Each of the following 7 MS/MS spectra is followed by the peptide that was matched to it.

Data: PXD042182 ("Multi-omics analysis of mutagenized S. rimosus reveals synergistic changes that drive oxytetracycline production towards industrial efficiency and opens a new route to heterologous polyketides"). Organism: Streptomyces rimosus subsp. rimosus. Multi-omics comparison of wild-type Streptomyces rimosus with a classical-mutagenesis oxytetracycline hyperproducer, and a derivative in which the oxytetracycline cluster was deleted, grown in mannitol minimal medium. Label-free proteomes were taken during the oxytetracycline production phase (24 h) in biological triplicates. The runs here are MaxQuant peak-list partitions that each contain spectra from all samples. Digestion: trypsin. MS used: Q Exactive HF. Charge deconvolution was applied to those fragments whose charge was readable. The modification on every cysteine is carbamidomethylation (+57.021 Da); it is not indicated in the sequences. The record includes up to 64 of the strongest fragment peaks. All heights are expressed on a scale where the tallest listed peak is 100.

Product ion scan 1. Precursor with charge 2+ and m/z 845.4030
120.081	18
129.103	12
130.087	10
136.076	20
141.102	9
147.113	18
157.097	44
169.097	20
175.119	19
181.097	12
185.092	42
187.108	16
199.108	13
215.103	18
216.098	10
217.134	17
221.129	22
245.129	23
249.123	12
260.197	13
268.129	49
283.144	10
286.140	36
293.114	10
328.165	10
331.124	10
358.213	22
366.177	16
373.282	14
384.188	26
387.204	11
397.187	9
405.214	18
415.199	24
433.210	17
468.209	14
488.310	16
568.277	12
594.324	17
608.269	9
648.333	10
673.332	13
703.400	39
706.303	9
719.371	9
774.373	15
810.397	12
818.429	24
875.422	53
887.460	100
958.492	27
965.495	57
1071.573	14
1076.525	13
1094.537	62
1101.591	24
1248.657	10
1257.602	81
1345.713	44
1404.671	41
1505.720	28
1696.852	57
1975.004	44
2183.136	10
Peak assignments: 147.113 = y1 +K, 260.197 = y2 +L, 373.282 = y3 +L, 488.310 = y4 +D, 703.400 = y6 +SQ, 818.429 = y7 +D, 965.495 = y8 +F, 1094.537 = y9 +E, 1257.602 = y10 +Y, 1404.671 = y11 +F, 1505.720 = y12 +T, 185.092 = b2 +SP, 286.140 = b3 +T, 433.210 = b4 +F, 129.103 = y1-H2O, 130.087 = y1-NH3, 1076.525 = y9-H2O, 268.129 = b3-H2O, 415.199 = b4-H2O, 157.097 = a2, 405.214 = a4, 181.097 = int PT-H2O, 199.108 = int PT, 216.098 = int SQ, 221.129 = int TF-CO, 249.123 = int TF, 293.114 = int YE, 331.124 = int DSQ, 120.081 = immonium F, 136.076 = immonium Y
Sequences that fit:
- SPTFYEFDSQDLLK [firm, 99%]
Precursor error: -1.1 ppm | Species: Streptomyces rimosus

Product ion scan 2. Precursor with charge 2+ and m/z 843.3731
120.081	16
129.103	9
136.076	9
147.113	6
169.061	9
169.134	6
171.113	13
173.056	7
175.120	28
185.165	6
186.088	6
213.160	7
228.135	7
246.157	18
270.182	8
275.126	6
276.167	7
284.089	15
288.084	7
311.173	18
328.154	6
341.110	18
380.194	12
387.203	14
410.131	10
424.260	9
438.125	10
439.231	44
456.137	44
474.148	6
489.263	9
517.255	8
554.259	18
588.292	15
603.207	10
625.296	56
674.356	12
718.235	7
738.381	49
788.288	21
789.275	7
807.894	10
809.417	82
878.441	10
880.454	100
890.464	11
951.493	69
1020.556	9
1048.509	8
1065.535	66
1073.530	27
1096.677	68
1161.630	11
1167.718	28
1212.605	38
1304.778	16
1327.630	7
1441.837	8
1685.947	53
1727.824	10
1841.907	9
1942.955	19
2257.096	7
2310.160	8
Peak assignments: 175.120 = y1 +R, 276.167 = y2 +T, 439.231 = y3 +Y, 554.259 = y4 +D, 625.296 = y5 +A, 738.381 = y6 +I, 809.417 = y7 +A, 880.454 = y8 +A, 951.493 = y9 +A, 1065.535 = y10 +N, 1212.605 = y11 +F, 1327.630 = y12 +D, 474.148 = b5, 1048.509 = y10-NH3, 169.061 = b2-H2O, 284.089 = b3-H2O, 341.110 = b4-H2O, 456.137 = b5-H2O, 603.207 = b6-H2O, 718.235 = b7-NH3, 788.288 = b8-H2O, 789.275 = b8-NH3, 173.056 = int GD, 186.088 = int NA, 288.084 = int DGD, 120.081 = immonium F, 136.076 = immonium Y
Sequences that fit:
- EGDGDFNAAAIADYTR [firm, 99%]
Precursor error: -0.7 ppm | Species: Streptomyces rimosus

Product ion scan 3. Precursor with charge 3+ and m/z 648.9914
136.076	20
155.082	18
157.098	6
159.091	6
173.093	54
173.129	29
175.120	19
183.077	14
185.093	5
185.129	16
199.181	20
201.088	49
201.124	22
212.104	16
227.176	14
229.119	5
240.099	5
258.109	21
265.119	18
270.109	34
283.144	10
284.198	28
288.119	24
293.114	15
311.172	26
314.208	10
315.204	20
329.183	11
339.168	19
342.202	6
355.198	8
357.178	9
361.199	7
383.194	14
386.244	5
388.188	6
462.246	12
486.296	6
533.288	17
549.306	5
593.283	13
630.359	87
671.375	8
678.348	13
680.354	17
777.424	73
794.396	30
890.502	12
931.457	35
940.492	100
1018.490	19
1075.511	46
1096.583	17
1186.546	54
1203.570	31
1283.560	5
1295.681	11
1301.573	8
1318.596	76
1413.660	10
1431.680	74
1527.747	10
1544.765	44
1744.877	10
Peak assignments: 175.120 = y1 +R, 361.199 = y2 +W, 462.246 = y3 +T, 533.288 = y4 +A, 680.354 = y5 +F, 794.396 = y6 +N, 931.457 = y7 +H, 1018.490 = y8 +S, 1075.511 = y9 +G, 1203.570 = y10 +Q, 1318.596 = y11 +D, 1431.680 = y12 +L, 1544.765 = y13 +I, 1744.877 = y15 +SI, 201.088 = b2 +AE, 288.119 = b3 +S, 1186.546 = y10-NH3, 593.283 = y10-H2O++, 1301.573 = y11-NH3, 1413.660 = y12-H2O, 1527.747 = y13-NH3, 183.077 = b2-H2O, 270.109 = b3-H2O, 383.194 = b4-H2O, 173.093 = a2, 173.129 = int SI-CO, 199.181 = int II-CO, 201.124 = int SI, 227.176 = int II, 229.119 = int LD, 314.208 = int SII, 342.202 = int ILD, 357.178 = int LDQ, 159.091 = immonium W
Sequences that fit:
- AESIILDQGSHNFATWR [firm, 99%]
Precursor error: +1.7 ppm | Species: Streptomyces rimosus

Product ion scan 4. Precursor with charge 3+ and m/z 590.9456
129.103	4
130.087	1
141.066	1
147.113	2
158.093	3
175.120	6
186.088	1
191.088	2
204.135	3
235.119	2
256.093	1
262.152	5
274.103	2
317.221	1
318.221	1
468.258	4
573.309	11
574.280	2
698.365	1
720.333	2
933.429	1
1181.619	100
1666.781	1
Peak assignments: 147.113 = y1 +K, 468.258 = y4 +PHS, 698.365 = y6 +VM, 186.088 = b2 +NA, 129.103 = y1-H2O, 130.087 = y1-NH3, 158.093 = a2
Sequences that fit:
- NANSAYHDTVVMPHSK [good, 90%]
Precursor error: -0.3 ppm | Species: Streptomyces rimosus

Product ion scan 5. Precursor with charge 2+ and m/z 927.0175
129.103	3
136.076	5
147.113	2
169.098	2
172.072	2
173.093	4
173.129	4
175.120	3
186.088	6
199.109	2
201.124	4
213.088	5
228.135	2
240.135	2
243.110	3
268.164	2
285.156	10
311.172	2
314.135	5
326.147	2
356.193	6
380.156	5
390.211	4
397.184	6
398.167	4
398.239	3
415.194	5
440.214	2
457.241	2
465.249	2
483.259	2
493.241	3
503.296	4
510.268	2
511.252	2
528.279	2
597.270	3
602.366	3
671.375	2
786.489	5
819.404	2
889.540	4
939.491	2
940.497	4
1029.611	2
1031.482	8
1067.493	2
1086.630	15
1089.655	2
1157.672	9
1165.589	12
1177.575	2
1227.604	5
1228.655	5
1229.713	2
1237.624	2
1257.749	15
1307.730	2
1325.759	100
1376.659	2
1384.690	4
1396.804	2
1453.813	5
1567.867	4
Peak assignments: 175.120 = y1 +R, 390.211 = y4 +GGT, 503.296 = y5 +I, 602.366 = y6 +V, 786.489 = y8 +AL, 1029.611 = y11 +GSV, 1086.630 = y12 +G, 1157.672 = y13 +A, 1325.759 = y15 +PA, 1396.804 = y16 +A, 1453.813 = y17 +G, 1567.867 = y18 +N, 173.093 = b2 +TA, 457.241 = b5 +ING, 528.279 = b6 +A, 268.164 = b3-H2O, 440.214 = b5-NH3, 510.268 = b6-H2O, 511.252 = b6-NH3, 169.098 = int AP, 172.072 = int NG, 186.088 = int AGG, 228.135 = int IN, 240.135 = int APA, 243.110 = int NGA, 285.156 = int ING, 311.172 = int APAA, 356.193 = int AING
Sequences that fit:
- TAINGAPAAGGSVALVIGGTR [firm, 99%]
Precursor error: +2.0 ppm | Species: Streptomyces rimosus

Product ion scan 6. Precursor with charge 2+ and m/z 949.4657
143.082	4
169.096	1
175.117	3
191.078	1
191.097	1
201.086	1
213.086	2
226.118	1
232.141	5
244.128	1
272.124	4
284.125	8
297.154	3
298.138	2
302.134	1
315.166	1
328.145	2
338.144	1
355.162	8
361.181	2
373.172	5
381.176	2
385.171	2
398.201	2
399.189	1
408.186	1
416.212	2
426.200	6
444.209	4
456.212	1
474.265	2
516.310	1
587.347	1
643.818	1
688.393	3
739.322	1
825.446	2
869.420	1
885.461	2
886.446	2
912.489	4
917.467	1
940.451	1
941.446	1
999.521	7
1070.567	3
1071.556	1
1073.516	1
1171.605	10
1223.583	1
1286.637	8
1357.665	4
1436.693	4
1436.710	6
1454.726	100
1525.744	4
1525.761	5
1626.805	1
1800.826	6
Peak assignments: 175.117 = y1 +R, 232.141 = y2 +G, 361.181 = y3 +E, 474.265 = y4 +L, 587.347 = y5 +L, 688.393 = y6 +T, 825.446 = y7 +H, 912.489 = y8 +S, 999.521 = y9 +S, 1070.567 = y10 +A, 1171.605 = y11 +T, 1286.637 = y12 +D, 643.818 = y12++, 1357.665 = y13 +A, 1454.726 = y14 +P, 1525.761 = y15 +A, 1626.805 = y16 +T, 143.082 = b2 +AA, 272.124 = b3 +E, 373.172 = b4 +T, 444.209 = b5 +A, 1436.710 = y14-H2O, 869.420 = y17-H2O++, 355.162 = b4-H2O, 426.200 = b5-H2O, 244.128 = a3, 416.212 = a5, 940.451 = precursor-H2O++, 169.096 = int AP, 201.086 = int AE, 284.125 = int PAD, 302.134 = int AET, 385.171 = int PADT, 399.189 = int ETAP, 456.212 = int PADTA
Sequences that fit:
- AAETAPADTASSHTLLEGR [firm, 99%]
Precursor error: -0.5 ppm | Species: Streptomyces rimosus

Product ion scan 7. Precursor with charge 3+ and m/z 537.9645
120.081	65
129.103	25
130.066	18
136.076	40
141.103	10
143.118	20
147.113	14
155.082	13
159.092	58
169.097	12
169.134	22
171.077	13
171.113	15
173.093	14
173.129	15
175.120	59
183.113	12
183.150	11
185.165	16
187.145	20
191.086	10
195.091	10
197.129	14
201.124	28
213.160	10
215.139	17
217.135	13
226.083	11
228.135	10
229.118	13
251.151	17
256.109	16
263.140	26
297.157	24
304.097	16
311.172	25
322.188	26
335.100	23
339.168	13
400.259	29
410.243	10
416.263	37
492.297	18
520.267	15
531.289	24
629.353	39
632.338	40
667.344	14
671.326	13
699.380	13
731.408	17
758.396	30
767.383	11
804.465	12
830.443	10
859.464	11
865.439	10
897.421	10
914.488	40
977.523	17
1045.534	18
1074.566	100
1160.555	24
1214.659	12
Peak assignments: 175.120 = y1 +R, 416.263 = y4 +AGL, 531.289 = y5 +D, 632.338 = y6 +T, 731.408 = y7 +V, 859.464 = y8 +Q, 699.380 = y13++, 215.139 = b2 +LT, 197.129 = b2-H2O, 187.145 = a2
Sequences that fit:
- LTPAQLEQVTDAGLR [good, 90%]
Precursor error: +5.5 ppm | Species: Streptomyces rimosus